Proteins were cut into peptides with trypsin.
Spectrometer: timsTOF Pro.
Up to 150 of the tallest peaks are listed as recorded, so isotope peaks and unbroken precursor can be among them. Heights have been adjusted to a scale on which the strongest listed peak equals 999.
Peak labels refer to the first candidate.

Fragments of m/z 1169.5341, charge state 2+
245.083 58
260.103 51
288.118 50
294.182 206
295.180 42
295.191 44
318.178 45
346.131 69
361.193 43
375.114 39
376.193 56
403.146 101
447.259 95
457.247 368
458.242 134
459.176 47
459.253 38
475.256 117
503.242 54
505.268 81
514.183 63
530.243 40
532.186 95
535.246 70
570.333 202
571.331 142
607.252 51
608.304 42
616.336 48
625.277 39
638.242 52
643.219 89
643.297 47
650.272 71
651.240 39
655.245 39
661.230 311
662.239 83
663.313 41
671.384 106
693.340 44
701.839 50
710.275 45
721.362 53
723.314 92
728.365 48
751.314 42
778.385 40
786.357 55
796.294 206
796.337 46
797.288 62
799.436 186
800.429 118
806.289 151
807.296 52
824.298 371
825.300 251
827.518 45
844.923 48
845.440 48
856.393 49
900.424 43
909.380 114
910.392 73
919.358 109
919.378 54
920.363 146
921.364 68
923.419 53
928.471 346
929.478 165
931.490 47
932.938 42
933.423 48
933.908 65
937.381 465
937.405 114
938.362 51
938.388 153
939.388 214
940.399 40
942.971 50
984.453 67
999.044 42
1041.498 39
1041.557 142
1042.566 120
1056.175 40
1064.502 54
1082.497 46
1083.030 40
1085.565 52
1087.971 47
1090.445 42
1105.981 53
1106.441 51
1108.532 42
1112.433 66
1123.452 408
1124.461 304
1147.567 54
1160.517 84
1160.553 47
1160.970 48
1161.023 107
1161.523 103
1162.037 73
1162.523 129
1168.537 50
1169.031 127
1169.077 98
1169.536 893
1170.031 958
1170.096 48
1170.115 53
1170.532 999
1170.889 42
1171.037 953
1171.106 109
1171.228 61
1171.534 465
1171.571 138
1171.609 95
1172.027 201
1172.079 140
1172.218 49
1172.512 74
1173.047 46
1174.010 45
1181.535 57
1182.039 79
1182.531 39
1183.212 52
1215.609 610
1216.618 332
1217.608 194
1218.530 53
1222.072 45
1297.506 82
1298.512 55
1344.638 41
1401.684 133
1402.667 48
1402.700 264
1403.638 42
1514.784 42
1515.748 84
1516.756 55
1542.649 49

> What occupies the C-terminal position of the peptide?
Residue: lysine (K).

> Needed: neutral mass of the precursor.
M = (m/z − 1.00728) × 2 = 2337.054 Da.

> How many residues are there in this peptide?
It contains 18 residues.

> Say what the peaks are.
* 294.18 = y2 +FK
* 457.25 = y3 +Y
* 570.33 = y4 +L
* 671.38 = y5 +T
* 799.44 = y6 +Q
* 928.47 = y7 +E
* 1041.56 = y8 +I
* 1215.61 = y9 +C(+71.04)
* 608.30 = y9²⁺
* 1401.68 = y10 +W
* 1514.78 = y11 +L
* 288.12 = b3 +GET
* 403.15 = b4 +D
* 532.19 = b5 +E
* 661.23 = b6 +E
* 824.30 = b7 +Y
* 937.38 = b8 +L
* 1123.45 = b9 +W
* 1297.51 = b10 +C(+71.04)
* 514.18 = b5-H2O
* 643.22 = b6-H2O
* 806.29 = b7-H2O
* 919.36 = b8-H2O
* 909.38 = a8
* 1160.52 = prec-H2O²⁺
* 1169.54 = prec²⁺
* 571.33 = y4 13C
* 662.24 = b6 13C
* 807.30 = b7-H2O 13C
* 825.30 = b7 13C
* 929.48 = y7 13C
* 938.39 = b8 13C
* 1042.57 = y8 13C
* 1124.46 = b9 13C
* 1161.02 = prec-H2O²⁺ 13C
* 1161.52 = prec-H2O²⁺ 13C2
* 1170.03 = prec²⁺ 13C
* 1170.53 = prec²⁺ 13C2
* 1171.04 = prec²⁺ 13C3
* 1216.62 = y9 13C
* 1298.51 = b10 13C

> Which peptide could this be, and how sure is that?
GETDEEYLWC(+71.04)IEQTLYFK
How sure: 0.99

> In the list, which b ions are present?
b3, b4, b5, b6, b7, b8, b9 and b10.